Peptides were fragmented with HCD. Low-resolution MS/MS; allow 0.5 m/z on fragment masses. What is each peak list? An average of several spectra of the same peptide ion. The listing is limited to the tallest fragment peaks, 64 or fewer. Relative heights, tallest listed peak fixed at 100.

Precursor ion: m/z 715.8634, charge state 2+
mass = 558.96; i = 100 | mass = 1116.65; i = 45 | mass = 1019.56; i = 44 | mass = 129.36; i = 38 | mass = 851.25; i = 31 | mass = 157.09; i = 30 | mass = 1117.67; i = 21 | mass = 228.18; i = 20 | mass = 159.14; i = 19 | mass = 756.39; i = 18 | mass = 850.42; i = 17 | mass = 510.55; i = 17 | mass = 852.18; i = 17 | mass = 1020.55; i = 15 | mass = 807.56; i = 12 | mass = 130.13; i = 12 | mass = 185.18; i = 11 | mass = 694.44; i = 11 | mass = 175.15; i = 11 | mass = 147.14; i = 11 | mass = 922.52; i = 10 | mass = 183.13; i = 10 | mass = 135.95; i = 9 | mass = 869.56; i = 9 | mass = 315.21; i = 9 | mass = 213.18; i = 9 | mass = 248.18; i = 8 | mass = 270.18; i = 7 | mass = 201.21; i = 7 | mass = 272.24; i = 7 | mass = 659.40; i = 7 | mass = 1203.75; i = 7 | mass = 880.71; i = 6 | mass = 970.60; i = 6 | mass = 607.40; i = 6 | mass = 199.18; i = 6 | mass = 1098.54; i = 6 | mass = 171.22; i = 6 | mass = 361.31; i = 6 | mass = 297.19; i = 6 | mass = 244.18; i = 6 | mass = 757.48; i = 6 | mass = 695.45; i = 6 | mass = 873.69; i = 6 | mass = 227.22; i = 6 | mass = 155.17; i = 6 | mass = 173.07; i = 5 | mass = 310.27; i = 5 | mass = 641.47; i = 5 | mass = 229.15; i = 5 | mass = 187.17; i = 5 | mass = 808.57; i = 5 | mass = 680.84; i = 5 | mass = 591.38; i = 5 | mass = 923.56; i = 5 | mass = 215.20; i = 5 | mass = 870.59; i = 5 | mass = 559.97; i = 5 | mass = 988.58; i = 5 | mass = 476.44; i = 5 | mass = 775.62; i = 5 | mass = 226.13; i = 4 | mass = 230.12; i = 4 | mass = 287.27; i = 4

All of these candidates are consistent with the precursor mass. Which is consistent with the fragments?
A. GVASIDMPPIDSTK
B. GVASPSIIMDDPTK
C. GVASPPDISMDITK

Answer: C
Tally of matched b and y ions: 9 for A, 10 for B and 16 for C.

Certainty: confident, 99%
Peaks accounted for: {"147.14": "y1", "248.18": "y2", "361.31": "y3", "476.44": "y4", "607.40": "y5", "694.44": "y6", "807.56": "y7", "922.52": "y8", "1019.56": "y9", "510.55": "y9^2+", "1116.65": "y10", "558.96": "y10^2+", "1203.75": "y11", "157.09": "b2", "228.18": "b3", "315.21": "b4", "1098.54": "y10-18", "297.19": "b4-18", "287.27": "a4", "695.45": "y6 M+1", "808.57": "y7 M+1", "923.56": "y8 M+1", "1020.55": "y9 M+1", "1117.67": "y10 M+1"}